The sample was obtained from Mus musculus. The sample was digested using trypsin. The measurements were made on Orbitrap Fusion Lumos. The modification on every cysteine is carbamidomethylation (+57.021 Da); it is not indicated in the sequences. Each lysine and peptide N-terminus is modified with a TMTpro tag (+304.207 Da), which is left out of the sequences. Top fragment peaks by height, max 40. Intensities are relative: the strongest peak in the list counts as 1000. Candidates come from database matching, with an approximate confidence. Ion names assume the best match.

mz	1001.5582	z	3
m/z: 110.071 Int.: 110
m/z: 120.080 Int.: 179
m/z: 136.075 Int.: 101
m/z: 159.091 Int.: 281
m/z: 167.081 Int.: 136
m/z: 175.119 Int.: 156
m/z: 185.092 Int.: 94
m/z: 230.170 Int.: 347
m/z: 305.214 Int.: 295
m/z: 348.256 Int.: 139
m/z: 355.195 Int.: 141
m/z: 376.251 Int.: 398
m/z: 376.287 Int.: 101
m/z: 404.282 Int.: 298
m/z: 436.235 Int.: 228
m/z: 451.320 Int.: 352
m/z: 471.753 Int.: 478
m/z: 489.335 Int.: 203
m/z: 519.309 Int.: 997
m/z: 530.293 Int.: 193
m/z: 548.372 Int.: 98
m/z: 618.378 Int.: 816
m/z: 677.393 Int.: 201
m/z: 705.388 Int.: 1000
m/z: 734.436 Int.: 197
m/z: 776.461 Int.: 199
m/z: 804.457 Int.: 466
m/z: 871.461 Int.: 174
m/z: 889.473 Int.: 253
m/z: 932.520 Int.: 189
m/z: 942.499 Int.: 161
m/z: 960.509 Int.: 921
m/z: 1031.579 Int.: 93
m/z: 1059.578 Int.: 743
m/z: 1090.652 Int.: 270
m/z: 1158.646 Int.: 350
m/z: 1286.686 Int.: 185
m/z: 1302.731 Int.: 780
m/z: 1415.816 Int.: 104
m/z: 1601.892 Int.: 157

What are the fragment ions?
618.38: b3
1302.73: y9
804.46: b4
376.25: b1
451.32: y1
305.21: intact tag
159.09: immonium W
1090.65: y7
489.34: b2
776.46: a4
734.44: y4
1601.89: y11
348.26: a1
1415.82: y10

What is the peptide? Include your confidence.
ALEWPSLTAQWLPDVTRPEGK [0.99]

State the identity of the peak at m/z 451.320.
m/z 451.320 is labelled y1, which refers to the last residue (K), charge 1+.

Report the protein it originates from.
Histone-binding protein RBBP4 (Rbbp4, Q60972), residues 39 to 59.

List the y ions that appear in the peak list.
y1, y4, y7, y9, y10 and y11.